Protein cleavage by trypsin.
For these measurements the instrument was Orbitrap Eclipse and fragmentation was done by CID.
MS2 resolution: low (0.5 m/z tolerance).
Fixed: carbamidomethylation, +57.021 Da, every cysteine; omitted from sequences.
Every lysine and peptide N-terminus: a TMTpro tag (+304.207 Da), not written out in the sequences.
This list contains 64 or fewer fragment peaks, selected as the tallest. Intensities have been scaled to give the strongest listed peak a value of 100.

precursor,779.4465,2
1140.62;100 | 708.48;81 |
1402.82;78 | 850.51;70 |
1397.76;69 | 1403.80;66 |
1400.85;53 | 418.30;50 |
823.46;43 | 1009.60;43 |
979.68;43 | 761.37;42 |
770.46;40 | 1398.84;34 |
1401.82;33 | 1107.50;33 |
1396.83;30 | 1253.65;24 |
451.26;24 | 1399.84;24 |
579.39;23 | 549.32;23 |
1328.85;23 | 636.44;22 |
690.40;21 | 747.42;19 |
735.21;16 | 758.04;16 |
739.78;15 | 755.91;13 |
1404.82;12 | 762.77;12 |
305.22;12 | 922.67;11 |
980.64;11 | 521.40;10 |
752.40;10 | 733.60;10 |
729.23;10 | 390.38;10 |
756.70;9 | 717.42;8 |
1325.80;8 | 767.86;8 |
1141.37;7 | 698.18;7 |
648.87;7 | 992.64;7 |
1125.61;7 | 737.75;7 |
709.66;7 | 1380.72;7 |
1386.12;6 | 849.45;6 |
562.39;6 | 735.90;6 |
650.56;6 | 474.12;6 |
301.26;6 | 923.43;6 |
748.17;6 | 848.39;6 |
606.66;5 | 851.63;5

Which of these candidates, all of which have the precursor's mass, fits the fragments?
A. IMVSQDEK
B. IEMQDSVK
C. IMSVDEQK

Option C. Counting the matched b and y ions gives 9 for A, 5 for B and 14 for C.

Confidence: firm
Annotation:
m/z 390.38: a1
m/z 418.30: b1
m/z 451.26: y1
m/z 521.40: a2
m/z 549.32: b2
m/z 562.39: y2-NH3
m/z 579.39: y2
m/z 636.44: b3
m/z 690.40: y3-H2O
m/z 708.48: y3
m/z 709.66: y3+i
m/z 717.42: b4-H2O
m/z 770.46: parent-H2O²⁺
m/z 823.46: y4
m/z 850.51: b5
m/z 851.63: b5+i
m/z 922.67: y5
m/z 979.68: b6
m/z 980.64: b6+i
m/z 992.64: y6-NH3
m/z 1009.60: y6
m/z 1107.50: b7
m/z 1140.62: y7